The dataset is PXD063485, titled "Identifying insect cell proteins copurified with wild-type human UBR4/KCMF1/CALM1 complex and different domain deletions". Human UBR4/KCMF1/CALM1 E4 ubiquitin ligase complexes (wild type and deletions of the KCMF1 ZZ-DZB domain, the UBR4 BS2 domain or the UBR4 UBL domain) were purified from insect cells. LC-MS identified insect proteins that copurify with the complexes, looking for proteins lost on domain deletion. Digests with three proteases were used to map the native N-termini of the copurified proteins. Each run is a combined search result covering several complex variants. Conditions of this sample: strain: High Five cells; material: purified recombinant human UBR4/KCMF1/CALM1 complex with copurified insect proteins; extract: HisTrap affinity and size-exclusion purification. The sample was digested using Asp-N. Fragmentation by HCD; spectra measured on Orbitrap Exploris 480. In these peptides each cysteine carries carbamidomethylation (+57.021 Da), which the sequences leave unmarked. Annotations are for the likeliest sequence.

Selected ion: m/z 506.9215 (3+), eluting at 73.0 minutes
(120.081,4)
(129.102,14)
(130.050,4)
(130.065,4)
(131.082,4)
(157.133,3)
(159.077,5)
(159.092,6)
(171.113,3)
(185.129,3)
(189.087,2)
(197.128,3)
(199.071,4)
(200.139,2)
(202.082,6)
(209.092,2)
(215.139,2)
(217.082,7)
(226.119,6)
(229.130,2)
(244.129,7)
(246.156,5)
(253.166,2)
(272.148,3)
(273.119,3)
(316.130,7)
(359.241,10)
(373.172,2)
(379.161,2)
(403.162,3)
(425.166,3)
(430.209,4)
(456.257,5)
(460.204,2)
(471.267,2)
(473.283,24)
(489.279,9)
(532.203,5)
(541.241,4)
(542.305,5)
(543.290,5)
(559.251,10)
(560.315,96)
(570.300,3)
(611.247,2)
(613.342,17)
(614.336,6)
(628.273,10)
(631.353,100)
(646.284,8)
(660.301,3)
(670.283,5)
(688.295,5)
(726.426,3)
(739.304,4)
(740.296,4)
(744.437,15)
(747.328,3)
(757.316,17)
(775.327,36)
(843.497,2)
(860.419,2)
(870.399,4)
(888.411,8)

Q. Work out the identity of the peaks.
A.
131.08,int. AS-CO
157.13,int. IA-CO
159.08,int. AS
159.09,imm. W
185.13,int. IA
189.09,int. ES-CO
199.07,int. ES-H2O
202.08,int. SN
217.08,int. ES
226.12,b2-H2O
229.13,y2-NH3
244.13,b2
246.16,y2
272.15,y5-NH3 2+
273.12,int. ASN
316.13,int. WE
359.24,y3
379.16,b6-H2O 2+
403.16,int. WES
430.21,b3
456.26,y4-NH3
471.27,int. SNIR
473.28,y4
532.20,int. WESE
541.24,b4-H2O
542.31,y5-H2O
543.29,y5-NH3
559.25,b4
560.32,y5
613.34,y6-H2O
628.27,b5-H2O
631.35,y6
646.28,b5
726.43,y7-H2O
744.44,y7
747.33,a6
757.32,b6-H2O
775.33,b6
860.42,a7
870.40,b7-H2O
888.41,b7

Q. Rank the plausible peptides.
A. DKWESEIASNIRA
How sure: almost certain

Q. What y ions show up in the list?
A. y2, y3, y4, y5, y6 and y7.

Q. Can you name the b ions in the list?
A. b2, b3, b4, b5, b6 and b7.

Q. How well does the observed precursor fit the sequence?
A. The calculated value is m/z 506.9231, and the resulting error is -3.1 ppm.

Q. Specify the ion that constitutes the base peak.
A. m/z 631.353 is identified as y6, representing the last 6 residues (ASNIRA), charge 1+.